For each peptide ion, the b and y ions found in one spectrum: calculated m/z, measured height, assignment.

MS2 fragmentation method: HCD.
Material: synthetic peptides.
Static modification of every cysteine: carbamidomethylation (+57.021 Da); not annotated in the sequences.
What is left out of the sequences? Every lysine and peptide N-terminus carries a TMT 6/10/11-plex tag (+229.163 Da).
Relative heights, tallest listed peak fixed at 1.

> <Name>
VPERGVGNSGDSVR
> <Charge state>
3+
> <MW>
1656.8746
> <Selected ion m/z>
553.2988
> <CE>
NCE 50
(175.12 1.00) <y1>,(274.19 0.10) <y2>,(329.24 0.97) <b1>,(356.22 0.06) <b4++>,(361.22 0.71) <y3>,(384.73 0.02) <b5++>,
(426.29 0.03) <b2>,(434.27 0.02) <b6++>,(462.78 0.07) <b7++>,(476.25 0.06) <y4>,(519.80 0.12) <b8++>,(533.27 0.09) <y5>,
(552.28 0.03) <y11++>,(555.33 0.16) <b3>,(563.31 0.02) <b9++>,(591.83 0.04) <b10++>,(620.30 0.11) <y6>,(649.34 0.17) <b11++>,
(665.33 0.05) <y13++>,(734.34 0.05) <y7>,(791.36 0.21) <y8>,(890.43 0.05) <y9>,(947.45 0.14) <y10>,(1297.67 0.01) <b11>

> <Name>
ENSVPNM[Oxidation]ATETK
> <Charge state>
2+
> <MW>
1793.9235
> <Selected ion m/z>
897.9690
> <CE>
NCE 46
(359.21 0.46) <b1>,(376.28 0.35) <y1>,(473.26 0.60) <b2>,(477.32 0.30) <y2>,(560.29 1.00) <b3>,(606.37 0.20) <y3>,
(659.36 0.34) <b4>,(707.41 0.13) <y4>,(756.41 0.02) <b5>,(778.45 0.10) <y5>,(870.45 0.05) <b6>

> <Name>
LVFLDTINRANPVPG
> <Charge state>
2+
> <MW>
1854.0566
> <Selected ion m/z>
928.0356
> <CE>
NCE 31
(173.09 0.17) <y2>,(343.25 0.29) <b1>,(369.21 0.02) <y4>,(442.32 0.26) <b2>,(589.39 0.11) <b3>,(651.39 0.04) <b9++>,
(686.91 0.03) <b10++>,(702.48 0.07) <b4>,(710.39 0.01) <y7>,(743.93 0.21) <b11++>,(792.46 0.27) <b12++>,(817.50 0.17) <b5>,
(824.44 0.03) <y8>,(841.99 1.00) <b13++>,(890.52 0.02) <b14++>,(918.55 0.03) <b6>,(937.52 0.02) <y9>,(1031.63 0.02) <b7>,
(1038.57 0.14) <y10>,(1145.68 0.01) <b8>,(1153.60 0.06) <y11>,(1266.68 0.05) <y12>,(1413.75 0.08) <y13>,(1486.86 0.02) <b11>,
(1512.82 0.06) <y14>,(1682.98 0.01) <b13>

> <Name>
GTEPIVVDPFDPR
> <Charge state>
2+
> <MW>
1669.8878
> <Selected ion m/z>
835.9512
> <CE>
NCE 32
(175.12 0.04) <y1>,(272.17 1.00) <y2>,(388.24 0.02) <b2>,(517.28 0.11) <b3>,(614.33 0.01) <b4>,(631.32 0.21) <y5>,
(727.42 0.05) <b5>,(826.49 0.06) <b6>,(925.56 0.05) <b7>,(1040.58 0.26) <b8>,(1154.62 0.01) <y10>,(1399.73 0.14) <b11>

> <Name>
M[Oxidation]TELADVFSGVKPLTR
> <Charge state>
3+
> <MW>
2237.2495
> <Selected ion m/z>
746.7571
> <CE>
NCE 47
(175.12 1.00) <y1>,(276.17 0.18) <y2>,(377.21 0.11) <b1>,(389.25 0.05) <y3>,(422.28 0.07) <y5++>,(471.82 0.04) <y6++>,
(478.25 0.09) <b2>,(486.30 0.88) <y4>,(500.33 0.12) <y7++>,(543.85 0.12) <y8++>,(607.30 0.30) <b3>,(617.38 0.17) <y9++>,
(666.91 0.25) <y10++>,(720.38 0.09) <b4>,(724.43 0.03) <y11++>,(759.95 0.05) <y12++>,(791.42 0.03) <b5>,(816.49 0.04) <y13++>,
(881.01 0.06) <y14++>,(906.44 0.18) <b6>,(999.65 0.19) <y7>,(1086.68 0.36) <y8>,(1233.75 0.28) <y9>,(1332.82 0.11) <y10>,
(1447.85 0.09) <y11>,(1518.88 0.08) <y12>,(1631.97 0.02) <y13>

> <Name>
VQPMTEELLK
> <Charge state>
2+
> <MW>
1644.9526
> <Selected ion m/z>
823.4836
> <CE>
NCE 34
(329.24 0.78) <b1>,(376.28 0.94) <y1>,(457.30 1.00) <b2>,(489.36 0.24) <y2>,(554.35 0.03) <b3>,(595.34 0.02) <y8++>,
(602.44 0.18) <y3>,(659.37 0.03) <y9++>,(685.39 0.08) <b4>,(731.49 0.11) <y4>,(860.53 0.07) <y5>,(915.48 0.06) <b6>,
(961.58 0.08) <y6>,(1044.52 0.12) <b7>,(1092.62 0.02) <y7>,(1157.61 0.07) <b8>,(1189.67 0.28) <y8>,(1270.69 0.04) <b9>,
(1317.73 0.06) <y9>

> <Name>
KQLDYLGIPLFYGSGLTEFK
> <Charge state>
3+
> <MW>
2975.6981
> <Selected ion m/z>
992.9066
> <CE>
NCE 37
(376.28 0.13) <y1>,(414.79 0.01) <b3++>,(472.30 0.45) <b4++>,(523.34 0.15) <y2>,(553.83 0.22) <b5++>,(587.43 0.03) <b1>,
(610.38 0.20) <b6++>,(638.89 1.00) <b7++>,(652.39 0.10) <y3>,(695.43 0.39) <b8++>,(715.49 0.02) <b2>,(743.96 0.04) <b9++>,
(753.43 0.19) <y4>,(794.43 0.01) <y12++>,(800.50 0.06) <b10++>,(828.57 0.02) <b3>,(866.52 0.04) <y5>,(874.03 0.01) <b11++>,
(923.54 0.10) <y6>,(943.60 0.14) <b4>,(984.07 0.01) <b13++>,(1010.57 0.07) <y7>,(1067.59 0.21) <y8>,(1106.66 0.06) <b5>,
(1219.75 0.06) <b6>,(1230.66 0.15) <y9>,(1276.77 0.24) <b7>,(1377.73 0.08) <y10>,(1389.85 0.14) <b8>,(1490.81 0.02) <y11>,
(1587.86 0.12) <y12>

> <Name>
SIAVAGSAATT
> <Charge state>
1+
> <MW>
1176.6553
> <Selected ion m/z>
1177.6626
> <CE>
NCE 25
(317.20 0.09) <b1>,(430.29 0.26) <b2>,(501.32 0.49) <b3>,(507.24 0.01) <y6>,(578.28 0.03) <y7>,(600.39 1.00) <b4>,
(671.43 0.88) <b5>,(677.35 0.03) <y8>,(728.45 0.31) <b6>,(748.38 0.03) <y9>,(815.48 0.51) <b7>,(861.47 0.02) <y10>,
(886.52 0.67) <b8>,(957.56 0.87) <b9>,(1058.60 0.69) <b10>

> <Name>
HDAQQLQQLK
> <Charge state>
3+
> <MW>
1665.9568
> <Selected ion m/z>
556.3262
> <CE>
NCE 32
(241.63 0.04) <b2++>,(245.18 0.01) <y2++>,(277.15 0.07) <b3++>,(341.18 0.37) <b4++>,(367.23 0.04) <b1>,(373.24 0.01) <y4++>,
(376.28 0.56) <y1>,(405.21 1.00) <b5++>,(461.75 0.23) <b6++>,(482.26 0.13) <b2>,(489.36 0.53) <y2>,(525.78 0.12) <b7++>,
(553.29 0.22) <b3>,(589.81 0.07) <b8++>,(617.42 0.58) <y3>,(681.35 0.43) <b4>,(745.48 0.42) <y4>,(809.41 0.38) <b5>,
(858.56 0.12) <y5>,(922.49 0.18) <b6>,(986.62 0.02) <y6>,(1050.55 0.06) <b7>

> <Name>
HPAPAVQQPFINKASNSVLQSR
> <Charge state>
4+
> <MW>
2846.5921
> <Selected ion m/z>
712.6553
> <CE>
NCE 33
(175.12 0.03) <y1>,(262.15 0.01) <y2>,(268.16 0.16) <b3++>,(316.69 0.06) <b4++>,(352.21 0.37) <b5++>,(367.23 0.23) <b1>,
(390.21 0.02) <y3>,(401.74 0.15) <b6++>,(464.28 0.02) <b2>,(465.77 0.20) <b7++>,(503.29 0.03) <y4>,(529.80 0.11) <b8++>,
(535.32 0.46) <b3>,(597.34 0.10) <y14+++>,(602.36 0.02) <y5>,(659.89 0.04) <y10++>,(689.39 0.02) <y6>,(703.41 0.16) <b5>,
(716.91 0.14) <y11++>,(771.77 0.02) <y19+++>,(773.45 0.10) <y12++>,(802.48 0.17) <b6>,(846.98 0.08) <y13++>,(890.47 0.04) <y8>,
(895.51 1.00) <y14++>,(930.54 0.09) <b7>,(959.54 0.09) <y15++>,(961.51 0.04) <y9>,(1023.57 0.06) <y16++>,(1058.59 0.03) <b8>,
(1073.10 0.02) <y17++>,(1157.15 0.01) <y19++>

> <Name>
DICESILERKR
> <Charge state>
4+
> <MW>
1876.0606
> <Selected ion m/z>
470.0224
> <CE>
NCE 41
(175.12 0.19) <y1>,(266.69 0.05) <y2++>,(310.87 0.03) <y5+++>,(344.74 0.08) <y3++>,(345.20 1.00) <b1>,(348.57 0.04) <y6+++>,
(377.58 0.10) <y7+++>,(409.26 0.05) <y4++>,(458.28 0.72) <b2>,(465.81 0.28) <y5++>,(473.94 0.02) <y9+++>,(511.63 0.01) <y10+++>,
(522.35 0.16) <y6++>,(532.38 0.03) <y2>,(565.86 0.28) <y7++>,(568.32 0.02) <b10+++>,(618.31 0.30) <b3>,(630.39 0.13) <y8++>,
(710.40 0.09) <y9++>,(747.35 0.19) <b4>,(766.94 0.01) <y10++>,(834.39 0.12) <b5>,(947.47 0.01) <b6>